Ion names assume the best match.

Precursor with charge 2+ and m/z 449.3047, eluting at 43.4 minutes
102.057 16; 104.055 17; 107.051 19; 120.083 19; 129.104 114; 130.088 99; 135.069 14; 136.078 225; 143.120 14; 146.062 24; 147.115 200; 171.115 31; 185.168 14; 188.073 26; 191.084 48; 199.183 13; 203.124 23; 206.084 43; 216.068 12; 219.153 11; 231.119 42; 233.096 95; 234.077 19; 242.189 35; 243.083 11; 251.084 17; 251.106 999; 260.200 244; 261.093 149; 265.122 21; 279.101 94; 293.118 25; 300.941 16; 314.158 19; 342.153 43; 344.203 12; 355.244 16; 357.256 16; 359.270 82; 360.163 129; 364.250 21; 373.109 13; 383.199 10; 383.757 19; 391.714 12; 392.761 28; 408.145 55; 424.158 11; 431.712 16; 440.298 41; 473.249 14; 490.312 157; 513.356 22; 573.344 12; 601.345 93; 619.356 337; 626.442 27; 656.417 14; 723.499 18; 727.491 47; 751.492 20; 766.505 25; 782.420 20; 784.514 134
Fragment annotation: 129.104 -> y1-H2O | 130.088 -> y1-NH3 | 143.120 -> a2 | 147.115 -> y1 | 171.115 -> b2 | 242.189 -> y2-H2O | 260.200 -> y2 | 355.244 -> y6-H2O^2+ | 357.256 -> y3 | 364.250 -> y6^2+ | 383.757 -> y7-H2O^2+ | 392.761 -> y7^2+ | 440.298 -> precursor-H2O^2+ | 513.356 -> y4 | 626.442 -> y5 | 723.499 -> a7 | 727.491 -> y6 | 751.492 -> b7 | 766.505 -> y7-H2O | 784.514 -> y7
Proposed sequence: LGTIRPLK
Probability: 99%
Modifications: none; Theoretical neutral mass: 896.5807 Da; Mass error: +15.7 ppm; Bonds covered: 7 of 7; From protein: Phosphopentomutase (deoB, A0AAW9JTJ2); Observed mass: 896.595 Da; Specificity: one end was not made by the enzyme

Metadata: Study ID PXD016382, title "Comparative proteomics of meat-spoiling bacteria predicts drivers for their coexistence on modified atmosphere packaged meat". Recorded for this sample: material: bacterial cells; medium: meat simulation medium; time: exponential growth phase. enzyme=trypsin. Acquisition details: instrument Q Exactive HF-X, fragmentation HCD.